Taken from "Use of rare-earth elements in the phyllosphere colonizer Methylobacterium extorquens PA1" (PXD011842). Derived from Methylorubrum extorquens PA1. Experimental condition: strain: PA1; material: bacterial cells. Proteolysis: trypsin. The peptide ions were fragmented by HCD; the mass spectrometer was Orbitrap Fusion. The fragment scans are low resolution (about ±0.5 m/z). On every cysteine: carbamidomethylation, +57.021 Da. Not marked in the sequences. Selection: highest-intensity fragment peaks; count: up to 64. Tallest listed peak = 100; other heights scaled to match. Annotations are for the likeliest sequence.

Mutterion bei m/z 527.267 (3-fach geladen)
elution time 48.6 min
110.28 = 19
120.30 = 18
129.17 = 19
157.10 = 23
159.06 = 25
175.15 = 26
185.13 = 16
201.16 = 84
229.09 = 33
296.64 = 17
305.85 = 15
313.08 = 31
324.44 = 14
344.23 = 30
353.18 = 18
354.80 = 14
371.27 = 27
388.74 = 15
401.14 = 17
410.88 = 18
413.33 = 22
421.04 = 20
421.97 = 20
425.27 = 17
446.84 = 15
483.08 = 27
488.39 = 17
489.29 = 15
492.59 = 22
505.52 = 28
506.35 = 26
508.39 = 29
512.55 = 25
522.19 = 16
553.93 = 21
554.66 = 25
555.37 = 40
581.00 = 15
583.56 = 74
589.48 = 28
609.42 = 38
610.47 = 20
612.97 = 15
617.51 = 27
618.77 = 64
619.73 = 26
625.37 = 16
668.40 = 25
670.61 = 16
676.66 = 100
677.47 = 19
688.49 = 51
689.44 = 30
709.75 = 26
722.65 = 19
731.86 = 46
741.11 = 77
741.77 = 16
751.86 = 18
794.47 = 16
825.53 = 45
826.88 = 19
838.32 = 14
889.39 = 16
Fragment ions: {"175.15": "y1 +R", "488.39": "y4 +LVT", "617.51": "y5 +E", "688.49": "y6 +A", "825.53": "y7 +H", "583.56": "y10++ +GPW", "618.77": "y11++ +A", "676.66": "y12++ +D", "741.11": "y13++ +E", "229.09": "b2 +VE", "344.23": "b3 +D", "446.84": "b8++", "201.16": "a2", "110.28": "imm. H", "159.06": "imm. W"}
Suggested sequence: VEDAGPWHAELVTR (0.99)
Modified residues: none
Molecular formula: C70H106N20O22
Calculated mass: 1578.7791 Da
Matched intensity: 40%
Observed mass: 1578.779 Da